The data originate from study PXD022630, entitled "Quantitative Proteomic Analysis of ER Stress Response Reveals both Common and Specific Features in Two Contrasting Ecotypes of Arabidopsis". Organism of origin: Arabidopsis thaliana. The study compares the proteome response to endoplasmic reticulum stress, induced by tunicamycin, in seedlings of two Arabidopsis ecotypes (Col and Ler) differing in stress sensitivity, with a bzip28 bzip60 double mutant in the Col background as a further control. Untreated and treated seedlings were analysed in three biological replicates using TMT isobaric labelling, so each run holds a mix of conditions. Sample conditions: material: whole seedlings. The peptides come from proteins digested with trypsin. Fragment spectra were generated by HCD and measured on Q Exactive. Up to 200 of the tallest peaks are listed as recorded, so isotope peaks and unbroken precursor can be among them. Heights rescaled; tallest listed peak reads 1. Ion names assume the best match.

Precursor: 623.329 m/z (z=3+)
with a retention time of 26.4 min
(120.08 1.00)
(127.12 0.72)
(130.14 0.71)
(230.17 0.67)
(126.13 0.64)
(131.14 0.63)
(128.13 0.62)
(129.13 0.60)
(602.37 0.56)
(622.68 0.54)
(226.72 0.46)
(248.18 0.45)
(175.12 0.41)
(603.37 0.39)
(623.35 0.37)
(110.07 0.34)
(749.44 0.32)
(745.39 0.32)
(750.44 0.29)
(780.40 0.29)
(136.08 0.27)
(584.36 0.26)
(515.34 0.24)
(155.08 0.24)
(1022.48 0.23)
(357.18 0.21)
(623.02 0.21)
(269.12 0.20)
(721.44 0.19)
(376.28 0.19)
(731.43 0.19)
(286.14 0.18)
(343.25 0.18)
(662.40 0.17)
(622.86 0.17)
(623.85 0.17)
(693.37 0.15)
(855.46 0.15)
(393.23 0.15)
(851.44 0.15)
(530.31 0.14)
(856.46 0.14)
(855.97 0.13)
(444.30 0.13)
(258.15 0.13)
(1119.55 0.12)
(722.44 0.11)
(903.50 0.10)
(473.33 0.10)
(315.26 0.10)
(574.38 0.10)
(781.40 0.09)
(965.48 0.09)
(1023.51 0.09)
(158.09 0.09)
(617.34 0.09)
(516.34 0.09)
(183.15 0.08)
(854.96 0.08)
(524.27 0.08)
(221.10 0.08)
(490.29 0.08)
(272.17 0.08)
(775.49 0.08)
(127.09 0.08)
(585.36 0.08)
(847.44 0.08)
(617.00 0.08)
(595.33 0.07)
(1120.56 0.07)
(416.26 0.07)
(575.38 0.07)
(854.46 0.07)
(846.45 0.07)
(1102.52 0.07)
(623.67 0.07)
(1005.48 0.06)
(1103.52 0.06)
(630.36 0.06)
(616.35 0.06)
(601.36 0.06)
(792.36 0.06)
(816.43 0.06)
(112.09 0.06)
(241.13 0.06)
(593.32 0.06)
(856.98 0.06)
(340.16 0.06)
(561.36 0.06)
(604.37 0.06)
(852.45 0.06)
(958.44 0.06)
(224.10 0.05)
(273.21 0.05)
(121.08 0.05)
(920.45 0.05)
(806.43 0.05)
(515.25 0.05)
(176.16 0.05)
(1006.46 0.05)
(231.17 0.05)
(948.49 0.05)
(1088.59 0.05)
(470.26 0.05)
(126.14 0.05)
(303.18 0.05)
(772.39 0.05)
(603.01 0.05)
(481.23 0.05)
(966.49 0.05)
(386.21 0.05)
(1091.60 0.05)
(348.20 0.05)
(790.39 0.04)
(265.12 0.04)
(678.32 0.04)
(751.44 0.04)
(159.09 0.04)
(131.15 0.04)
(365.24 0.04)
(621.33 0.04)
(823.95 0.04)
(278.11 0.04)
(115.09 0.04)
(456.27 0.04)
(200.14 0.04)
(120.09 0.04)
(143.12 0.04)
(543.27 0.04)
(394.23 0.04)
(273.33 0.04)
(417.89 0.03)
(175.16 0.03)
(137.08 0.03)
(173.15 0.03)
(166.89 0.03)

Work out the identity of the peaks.
175.12 [y1], 303.18 [y2], 416.26 [y3], 530.31 [y4], 693.37 [y5], 780.40 [y6], 851.44 [y7], 965.48 [y8], 1119.55 [y10], 343.25 [b1], 444.30 [b2], 515.34 [b3], 602.37 [b4], 749.44 [b5], 903.50 [b7], 1088.59 [b9], 158.09 [y1-NH3], 1005.48 [y9-NH3], 1102.52 [y10-NH3], 584.36 [b4-H2O], 731.43 [b5-H2O], 315.26 [a1], 574.38 [a4], 721.44 [a5], 127.09 [internal PG-CO], 155.08 [internal PG], 269.12 [internal PGN], 278.11 [internal YN], 340.16 [internal PGNA], 112.09 [R-NH3 immonium], 120.08 [F immonium], 136.08 [Y immonium], 230.17 [whole tag], 126.13 [reporter ion], 127.12 [reporter ion], 128.13 [reporter ion], 129.13 [reporter ion], 130.14 [reporter ion], 131.14 [reporter ion], 131.15 [reporter ion], 121.08 [F immonium+i], 137.08 [Y immonium+i], 231.17 [whole tag+i], 516.34 [b3+i], 575.38 [a4+i], 585.36 [b4-H2O+i], 603.37 [b4+i], 604.37 [b4+2i], 722.44 [a5+i], 750.44 [b5+i], 751.44 [b5+2i], 781.40 [y6+i], 852.45 [y7+i], 966.49 [y8+i], 1103.52 [y10-NH3+i], 1120.56 [y10+i]

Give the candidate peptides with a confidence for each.
(tmt)-ITASFPGNASYNIQR
Certainty: very high, 99%
Competing matches: none close

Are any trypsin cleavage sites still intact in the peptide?
None present.

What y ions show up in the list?
y1, y2, y3, y4, y5, y6, y7, y8 and y10.

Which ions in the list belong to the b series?
b1, b2, b3, b4, b5, b7 and b9.

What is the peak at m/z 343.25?
Ion: b1. m/z: 343.25. Corresponds to the first residue (I), charge 1+.